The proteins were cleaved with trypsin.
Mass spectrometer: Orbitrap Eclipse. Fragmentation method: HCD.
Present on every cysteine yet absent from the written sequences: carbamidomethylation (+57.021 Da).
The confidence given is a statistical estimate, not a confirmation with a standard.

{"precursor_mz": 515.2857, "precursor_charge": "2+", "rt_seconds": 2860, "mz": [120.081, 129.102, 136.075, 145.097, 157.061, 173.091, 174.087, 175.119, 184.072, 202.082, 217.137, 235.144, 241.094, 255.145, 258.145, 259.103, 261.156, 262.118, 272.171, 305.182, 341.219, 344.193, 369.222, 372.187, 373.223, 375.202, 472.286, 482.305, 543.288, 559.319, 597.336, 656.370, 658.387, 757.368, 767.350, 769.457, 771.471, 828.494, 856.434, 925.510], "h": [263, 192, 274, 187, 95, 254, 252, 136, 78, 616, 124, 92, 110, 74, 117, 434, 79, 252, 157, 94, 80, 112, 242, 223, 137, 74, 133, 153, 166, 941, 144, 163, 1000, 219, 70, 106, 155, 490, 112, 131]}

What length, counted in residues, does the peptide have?
Peptide length = 10 residues.

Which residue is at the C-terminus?
R = arginine.

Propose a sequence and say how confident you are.
- NSGLVSVTPR [very high]

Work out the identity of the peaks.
[(174.087, "a2"), (175.119, "y1"), (184.072, "b2-H2O"), (202.082, "b2"), (241.094, "b3-H2O"), (255.145, "y2-NH3"), (258.145, "SGL internal"), (259.103, "b3"), (272.171, "y2"), (344.193, "a4"), (372.187, "b4"), (472.286, "y4"), (559.319, "y5"), (658.387, "y6"), (771.471, "y7"), (828.494, "y8")]

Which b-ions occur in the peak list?
b2, b3 and b4.

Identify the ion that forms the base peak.
The peak at m/z 658.387 is y6: the last 6 residues (VSVTPR), charge 1+.

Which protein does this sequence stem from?
Nuclear pore complex protein Nup133 (Nup133, A0A9J7JJ41), residues 466 to 475; the same sequence is also encoded elsewhere (other genes: 2).